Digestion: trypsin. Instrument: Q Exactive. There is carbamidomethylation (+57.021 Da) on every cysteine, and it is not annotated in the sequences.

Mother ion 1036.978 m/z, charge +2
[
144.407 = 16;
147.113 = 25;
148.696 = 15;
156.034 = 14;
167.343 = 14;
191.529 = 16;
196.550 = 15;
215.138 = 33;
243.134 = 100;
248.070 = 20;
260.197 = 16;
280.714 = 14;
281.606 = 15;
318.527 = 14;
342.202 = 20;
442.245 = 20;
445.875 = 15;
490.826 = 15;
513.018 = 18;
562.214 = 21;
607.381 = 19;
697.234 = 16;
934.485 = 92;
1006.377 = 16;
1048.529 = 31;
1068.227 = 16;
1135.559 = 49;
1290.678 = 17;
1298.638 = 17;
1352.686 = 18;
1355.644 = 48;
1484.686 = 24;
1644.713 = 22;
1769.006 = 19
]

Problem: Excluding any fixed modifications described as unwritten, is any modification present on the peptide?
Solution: No, there is none to report.

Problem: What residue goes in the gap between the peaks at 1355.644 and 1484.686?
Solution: The distance between the peaks is 129.042, which fits the residue mass of glutamate (E), 129.043.

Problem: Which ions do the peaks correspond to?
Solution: 147.113 -> y1 +K | 260.197 -> y2 +L | 607.381 -> y5 +AYI | 934.485 -> y8 +PDD | 1048.529 -> y9 +N | 1135.559 -> y10 +S | 1355.644 -> y12 +GY | 1484.686 -> y13 +E | 1644.713 -> y14 +C | 243.134 -> b2 +IE | 342.202 -> b3 +V | 215.138 -> a2 | 248.070 -> internal SC | 562.214 -> internal PDDAY

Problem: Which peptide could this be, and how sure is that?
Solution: IEVSCEGYSNPDDAYILK (confidence 0.99)

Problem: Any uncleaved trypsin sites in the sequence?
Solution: Zero.

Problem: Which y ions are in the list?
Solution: y1, y2, y5, y8, y9, y10, y12, y13 and y14.

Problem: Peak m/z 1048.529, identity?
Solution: The annotation at m/z 1048.529 is y9, which stands for the last 9 residues (NPDDAYILK), charge 1+.